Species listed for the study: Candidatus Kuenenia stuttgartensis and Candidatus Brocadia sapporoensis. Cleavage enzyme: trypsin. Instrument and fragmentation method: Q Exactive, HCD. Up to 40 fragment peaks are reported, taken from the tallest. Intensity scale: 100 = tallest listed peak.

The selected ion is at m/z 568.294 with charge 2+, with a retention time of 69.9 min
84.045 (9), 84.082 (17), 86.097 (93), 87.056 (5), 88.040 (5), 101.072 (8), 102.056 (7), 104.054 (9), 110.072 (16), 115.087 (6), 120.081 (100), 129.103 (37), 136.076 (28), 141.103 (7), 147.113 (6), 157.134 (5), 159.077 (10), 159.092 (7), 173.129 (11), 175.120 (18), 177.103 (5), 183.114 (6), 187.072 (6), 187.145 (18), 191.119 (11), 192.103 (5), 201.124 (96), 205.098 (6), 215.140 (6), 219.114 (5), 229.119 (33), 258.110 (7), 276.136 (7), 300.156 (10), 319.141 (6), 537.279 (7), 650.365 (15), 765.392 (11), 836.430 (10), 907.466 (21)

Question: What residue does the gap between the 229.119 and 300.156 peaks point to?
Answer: Here the gap is 71.037, a match for alanine (A) with its residue mass of 71.037.

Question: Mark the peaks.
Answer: 201.124: a2 | 86.097: imm L/I | 229.119: b2 | 136.076: imm Y | 907.466: y8 | 175.120: y1 | 650.365: y5 | 765.392: y6 | 159.077: int(AD-CO) | 836.430: y7 | 300.156: b3 | 84.045: imm Q-NH3 | 101.072: imm Q | 258.110: int(AAD) | 537.279: y4 | 187.072: int(AD) | 88.040: a1

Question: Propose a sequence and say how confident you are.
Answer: DIAADIQAYR
Est. probability: 99%

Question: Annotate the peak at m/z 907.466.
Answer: That's y8 at m/z 907.466, in other words the last 8 residues (AADIQAYR), charge 1+.

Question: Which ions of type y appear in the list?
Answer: y1, y4, y5, y6, y7 and y8.

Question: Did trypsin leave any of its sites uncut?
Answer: None were missed.